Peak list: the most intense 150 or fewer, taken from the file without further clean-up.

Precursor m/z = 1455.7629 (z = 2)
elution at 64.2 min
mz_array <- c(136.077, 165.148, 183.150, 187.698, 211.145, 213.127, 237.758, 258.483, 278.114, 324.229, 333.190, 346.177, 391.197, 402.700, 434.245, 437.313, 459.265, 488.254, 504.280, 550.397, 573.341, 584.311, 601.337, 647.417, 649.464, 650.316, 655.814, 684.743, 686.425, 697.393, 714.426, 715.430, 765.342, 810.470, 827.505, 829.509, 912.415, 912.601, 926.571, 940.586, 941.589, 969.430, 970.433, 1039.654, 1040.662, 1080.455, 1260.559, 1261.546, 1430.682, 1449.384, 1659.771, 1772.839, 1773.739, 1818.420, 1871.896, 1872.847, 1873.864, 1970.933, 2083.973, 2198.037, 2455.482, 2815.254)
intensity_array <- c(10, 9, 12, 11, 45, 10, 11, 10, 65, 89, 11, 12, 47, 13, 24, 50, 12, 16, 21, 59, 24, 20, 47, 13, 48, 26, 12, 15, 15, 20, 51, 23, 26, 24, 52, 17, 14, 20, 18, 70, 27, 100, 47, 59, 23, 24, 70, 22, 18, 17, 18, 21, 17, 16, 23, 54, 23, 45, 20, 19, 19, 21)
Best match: YNLPIILLVVNNNGIYQGFDTDTWK
Confidence: 0.99
Chemical formula: C136H204N32O39
Calculated mass: 2909.4963 Da
Error: +5.1 ppm
Share of listed intensity explained: 75%
Protein match: 2-hydroxyacyl-CoA lyase 1 (HACL1, Q9UJ83)
Species: Homo sapiens
Measured neutral mass: 2909.511 Da
Residues the ladder does not order: Y1-N2, V10-N13, G14-I15, Y16-Q17, T21-D22, W24-K25
Assigned peaks: immonium Y 136.08, LP-CO internal 183.15, LP internal 211.15, b2 278.11, LPI internal 324.23, y2 333.19, b3 391.20, y3 434.25, LPII internal 437.31, b4 488.25, PIILL internal 550.40, a5 573.34, b5-NH3 584.31, b5 601.34, PIILLV internal 649.46, y5 650.32, a6 686.43, b6-NH3 697.39, b6 714.43, b6 isotope 715.43, y6 765.34, b7-NH3 810.47, b7 827.51, y7 912.42, b8 940.59, b8 isotope 941.59, y8 969.43, y8 isotope 970.43, b9 1039.65, b9 isotope 1040.66, y9-NH3 1080.46, y10 1260.56, y12 1430.68, y16 1871.90, y17 1970.93, y18 2083.97

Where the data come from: organism=Homo sapiens. Digested with trypsin. Ion dissociation was performed by HCD.